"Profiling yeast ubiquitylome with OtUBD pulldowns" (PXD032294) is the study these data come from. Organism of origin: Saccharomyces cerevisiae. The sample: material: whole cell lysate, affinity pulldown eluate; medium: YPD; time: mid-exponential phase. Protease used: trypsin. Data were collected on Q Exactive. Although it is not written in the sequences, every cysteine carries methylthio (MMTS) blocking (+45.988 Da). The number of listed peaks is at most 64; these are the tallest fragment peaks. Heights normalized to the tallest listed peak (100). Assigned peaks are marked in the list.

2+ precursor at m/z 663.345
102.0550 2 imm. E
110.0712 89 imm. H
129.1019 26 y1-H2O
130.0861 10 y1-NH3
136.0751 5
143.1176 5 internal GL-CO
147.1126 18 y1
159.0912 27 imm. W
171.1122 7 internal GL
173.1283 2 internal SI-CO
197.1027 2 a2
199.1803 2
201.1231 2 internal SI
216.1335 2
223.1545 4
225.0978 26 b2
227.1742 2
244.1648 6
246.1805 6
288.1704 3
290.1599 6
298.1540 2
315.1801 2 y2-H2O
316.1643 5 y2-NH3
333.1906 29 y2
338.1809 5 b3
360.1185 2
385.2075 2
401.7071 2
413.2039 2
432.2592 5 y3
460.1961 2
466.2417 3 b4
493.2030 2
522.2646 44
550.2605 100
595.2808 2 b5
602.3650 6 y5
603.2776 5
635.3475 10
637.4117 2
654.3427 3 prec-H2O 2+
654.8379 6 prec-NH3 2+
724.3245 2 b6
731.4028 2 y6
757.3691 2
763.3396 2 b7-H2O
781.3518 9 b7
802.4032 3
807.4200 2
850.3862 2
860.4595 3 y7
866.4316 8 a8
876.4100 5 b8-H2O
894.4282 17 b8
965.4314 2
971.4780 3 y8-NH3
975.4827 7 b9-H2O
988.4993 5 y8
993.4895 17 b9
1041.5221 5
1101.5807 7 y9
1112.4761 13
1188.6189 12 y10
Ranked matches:
1. HSIQEEGLVWK	confident
Modified residues: none
Formula: C60H92N16O18
Calculated mass: 1324.6776 Da
Share of listed intensity explained: 62%
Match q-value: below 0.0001
Observed mass: 1324.675 Da
Order not fixed by the main ion series: none